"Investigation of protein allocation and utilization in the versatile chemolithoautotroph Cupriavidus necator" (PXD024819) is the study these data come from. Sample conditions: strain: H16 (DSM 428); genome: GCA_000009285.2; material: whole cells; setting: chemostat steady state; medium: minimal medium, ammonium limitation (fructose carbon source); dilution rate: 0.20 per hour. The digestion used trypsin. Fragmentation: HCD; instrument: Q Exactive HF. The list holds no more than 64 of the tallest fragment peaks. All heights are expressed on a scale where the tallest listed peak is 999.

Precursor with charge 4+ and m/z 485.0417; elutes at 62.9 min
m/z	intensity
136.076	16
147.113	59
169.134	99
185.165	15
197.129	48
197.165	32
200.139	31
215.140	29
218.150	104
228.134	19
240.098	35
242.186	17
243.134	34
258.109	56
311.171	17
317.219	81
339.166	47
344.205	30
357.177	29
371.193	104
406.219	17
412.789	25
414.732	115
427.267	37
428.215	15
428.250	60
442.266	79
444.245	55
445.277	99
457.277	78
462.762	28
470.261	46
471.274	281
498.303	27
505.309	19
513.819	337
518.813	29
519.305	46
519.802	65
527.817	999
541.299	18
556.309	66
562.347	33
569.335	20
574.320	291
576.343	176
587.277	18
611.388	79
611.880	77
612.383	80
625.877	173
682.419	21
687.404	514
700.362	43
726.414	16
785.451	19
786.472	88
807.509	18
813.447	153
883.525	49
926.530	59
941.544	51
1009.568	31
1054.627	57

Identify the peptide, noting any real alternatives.
KISN(+0.98)IRDLLPVLEQVAK
Certainty: 95%

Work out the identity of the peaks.
527.817 -> b9^2+, 687.404 -> y6, 574.320 -> y5, 471.274 -> b8^2+, 576.343 -> b10^2+, 625.877 -> b11^2+, 414.732 -> b7^2+, 371.193 -> internal LEQ, 218.150 -> y2, 169.134 -> internal PV-CO, 445.277 -> y4, 786.472 -> y7, 317.219 -> y3, 442.266 -> y8^2+, 556.309 -> y5-H2O, 428.250 -> y4-NH3, 147.113 -> y1, 1054.627 -> b9, 258.109 -> internal EQ, 444.245 -> b4, 941.544 -> b8, 883.525 -> y8, 197.129 -> internal PV, 339.166 -> internal EQV-H2O, 470.261 -> internal VLEQ, 519.305 -> b9-NH3^2+, 427.267 -> y4-H2O, 240.098 -> internal EQ-H2O, 243.134 -> internal LE, 200.139 -> y2-H2O, 344.205 -> y6^2+, 357.177 -> internal EQV, 215.140 -> internal LE-CO, 518.813 -> b9-H2O^2+, 462.762 -> b8-NH3^2+, 498.303 -> internal IRDL, 682.419 -> b12^2+, 228.134 -> internal QV, 406.219 -> b7-NH3^2+, 242.186 -> b2, 428.215 -> internal EQVA

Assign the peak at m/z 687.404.
m/z 687.404, ion y6, the last 6 residues (LEQVAK), charge 1+.

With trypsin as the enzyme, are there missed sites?
Cleavage was missed after K1 and R6, for a total of 2.